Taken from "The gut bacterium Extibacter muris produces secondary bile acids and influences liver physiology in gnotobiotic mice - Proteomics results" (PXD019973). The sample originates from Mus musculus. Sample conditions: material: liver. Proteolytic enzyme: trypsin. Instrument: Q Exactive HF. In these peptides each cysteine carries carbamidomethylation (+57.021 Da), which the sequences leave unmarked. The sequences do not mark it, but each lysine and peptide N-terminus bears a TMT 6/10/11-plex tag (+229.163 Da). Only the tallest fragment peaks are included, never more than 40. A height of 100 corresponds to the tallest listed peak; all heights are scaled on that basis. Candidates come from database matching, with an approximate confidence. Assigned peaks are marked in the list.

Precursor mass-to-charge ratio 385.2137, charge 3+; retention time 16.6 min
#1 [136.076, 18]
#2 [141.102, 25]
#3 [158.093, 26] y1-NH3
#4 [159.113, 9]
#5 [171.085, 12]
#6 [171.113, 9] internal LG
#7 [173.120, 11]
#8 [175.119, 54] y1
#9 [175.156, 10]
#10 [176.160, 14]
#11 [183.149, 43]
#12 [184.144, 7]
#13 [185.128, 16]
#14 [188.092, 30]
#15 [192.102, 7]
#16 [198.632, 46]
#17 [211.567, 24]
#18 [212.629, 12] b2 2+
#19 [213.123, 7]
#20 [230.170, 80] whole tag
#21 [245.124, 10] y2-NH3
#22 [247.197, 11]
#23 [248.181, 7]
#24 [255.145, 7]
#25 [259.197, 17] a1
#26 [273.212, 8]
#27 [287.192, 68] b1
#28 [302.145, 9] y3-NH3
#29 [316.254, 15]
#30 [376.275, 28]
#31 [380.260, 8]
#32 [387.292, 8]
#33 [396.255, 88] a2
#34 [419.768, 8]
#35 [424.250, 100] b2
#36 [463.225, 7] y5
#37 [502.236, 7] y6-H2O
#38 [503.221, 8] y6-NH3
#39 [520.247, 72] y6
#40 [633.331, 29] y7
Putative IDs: {"GHPLGGSGSR": 0.99}
Modified residues: only the fixed ones
Chemical formula: C45[13C]4H81N16[15N]O15
Mass error: -0.9 ppm
Intensity explained: 61%
Bonds covered: 6 of 9
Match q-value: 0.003
Observed mass: 1152.619 Da
Specificity: one end was not made by the enzyme
Stretches of unproven order: G6-S9